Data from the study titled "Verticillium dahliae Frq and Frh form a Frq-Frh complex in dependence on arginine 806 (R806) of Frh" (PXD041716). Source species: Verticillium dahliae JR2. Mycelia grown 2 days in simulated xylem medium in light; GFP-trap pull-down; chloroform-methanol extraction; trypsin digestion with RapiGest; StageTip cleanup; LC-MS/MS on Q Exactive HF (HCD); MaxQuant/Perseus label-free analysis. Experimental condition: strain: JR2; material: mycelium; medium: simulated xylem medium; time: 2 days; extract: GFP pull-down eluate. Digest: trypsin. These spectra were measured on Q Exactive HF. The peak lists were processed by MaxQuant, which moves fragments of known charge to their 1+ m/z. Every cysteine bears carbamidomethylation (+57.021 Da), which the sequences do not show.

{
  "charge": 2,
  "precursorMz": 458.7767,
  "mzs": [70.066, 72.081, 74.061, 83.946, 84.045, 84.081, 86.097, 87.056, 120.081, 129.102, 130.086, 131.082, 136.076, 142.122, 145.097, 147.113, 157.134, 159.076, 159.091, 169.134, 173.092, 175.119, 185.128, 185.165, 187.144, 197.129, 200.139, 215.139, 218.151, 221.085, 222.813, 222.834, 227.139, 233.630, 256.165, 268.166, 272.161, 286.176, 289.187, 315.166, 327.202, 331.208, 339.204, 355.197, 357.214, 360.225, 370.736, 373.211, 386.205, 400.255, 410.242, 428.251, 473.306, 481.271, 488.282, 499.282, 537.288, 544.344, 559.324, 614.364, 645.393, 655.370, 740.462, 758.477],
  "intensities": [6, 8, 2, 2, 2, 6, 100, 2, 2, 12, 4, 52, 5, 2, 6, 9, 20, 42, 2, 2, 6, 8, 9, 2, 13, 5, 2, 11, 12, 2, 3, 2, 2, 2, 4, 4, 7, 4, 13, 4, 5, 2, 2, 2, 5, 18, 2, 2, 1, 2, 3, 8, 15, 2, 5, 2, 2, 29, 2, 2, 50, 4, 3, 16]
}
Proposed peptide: SALTAIAAAK - 0.99
Modified residues: none
Precursor error: -0.1 ppm
Backbone bonds with an ion: 8 of 9
Protein: Eukaryotic translation initiation factor 3 subunit F (BJF96_g1488, A0A2J8CRV8)
Order not fixed by the main ion series: S1-A2
Peaks accounted for:
| m/z | ion |
|---|---|
| 74.061 | imm(T) |
| 84.081 | imm(K-NH3) |
| 86.097 | imm(L/I) |
| 129.102 | y1-H2O |
| 130.086 | y1-NH3 |
| 131.082 | a2 |
| 145.097 | TA-CO internal |
| 147.113 | y1 |
| 157.134 | AL-CO internal |
| 159.076 | b2 |
| 173.092 | TA internal |
| 185.128 | AL internal |
| 187.144 | LT-CO internal |
| 197.129 | LT-H2O internal |
| 200.139 | y2-H2O |
| 215.139 | LT internal |
| 218.151 | y2 |
| 256.165 | AIA internal |
| 268.166 | ALT-H2O internal |
| 272.161 | b3 |
| 286.176 | ALT internal |
| 289.187 | y3 |
| 327.202 | AIAA internal |
| 355.197 | b4-H2O |
| 357.214 | ALTA internal |
| 360.225 | y4 |
| 370.736 | y8-H2O 2+ |
| 373.211 | b4 |
| 473.306 | y5 |
| 544.344 | y6 |
| 645.393 | y7 |
| 740.462 | y8-H2O |
| 758.477 | y8 |